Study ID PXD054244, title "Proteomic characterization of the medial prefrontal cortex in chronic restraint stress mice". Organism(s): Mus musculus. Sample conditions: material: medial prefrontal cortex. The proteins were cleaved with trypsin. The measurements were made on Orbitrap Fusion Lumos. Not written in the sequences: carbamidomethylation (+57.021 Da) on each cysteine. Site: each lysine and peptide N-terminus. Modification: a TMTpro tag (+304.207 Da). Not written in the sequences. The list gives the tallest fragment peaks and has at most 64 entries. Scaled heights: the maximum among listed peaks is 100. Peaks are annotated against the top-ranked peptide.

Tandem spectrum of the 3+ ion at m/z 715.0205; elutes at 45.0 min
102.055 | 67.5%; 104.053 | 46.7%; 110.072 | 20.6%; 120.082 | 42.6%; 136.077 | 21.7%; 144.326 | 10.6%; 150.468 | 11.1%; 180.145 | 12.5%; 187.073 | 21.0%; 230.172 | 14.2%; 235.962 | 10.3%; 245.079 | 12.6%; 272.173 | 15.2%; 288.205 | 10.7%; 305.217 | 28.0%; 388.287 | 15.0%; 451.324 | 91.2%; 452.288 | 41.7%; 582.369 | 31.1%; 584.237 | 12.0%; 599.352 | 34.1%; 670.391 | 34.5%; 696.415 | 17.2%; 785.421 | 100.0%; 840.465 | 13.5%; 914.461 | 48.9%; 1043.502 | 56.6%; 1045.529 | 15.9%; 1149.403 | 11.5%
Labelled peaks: y1 = 451.324 | y2 = 582.369 | y3 = 696.415 | y5 = 840.465 | b1 = 452.288 | b2 = 599.352 | b3 = 670.391 | b4 = 785.421 | b5 = 914.461 | b6 = 1043.502 | AD internal = 187.073 | DE internal = 245.079 | immonium E = 102.055 | immonium M = 104.053 | immonium F = 120.082 | intact tag = 305.217
Possible sequences:
- FFADEEMEGSNMK (prob. 0.99)
PTMs: only the fixed ones | Elemental formula: C81[13C]14H145N17[15N]4O30S2 | Calculated monoisotopic mass: 2142.0259 Da | Precursor error: +6.4 ppm | Share of listed intensity explained: 79% | Cleavages seen: 10 of 12 | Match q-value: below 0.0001 | Protein: Phosphatidylinositol 3,4,5-trisphosphate-dependent Rac exchanger 2 protein (Prex2, Q3LAC4) | Position in protein: 555-567 | Taxon: Mus musculus | Precursor neutral mass: 2142.040 Da | Order not shown by the fragments: M7-E8, G9-S10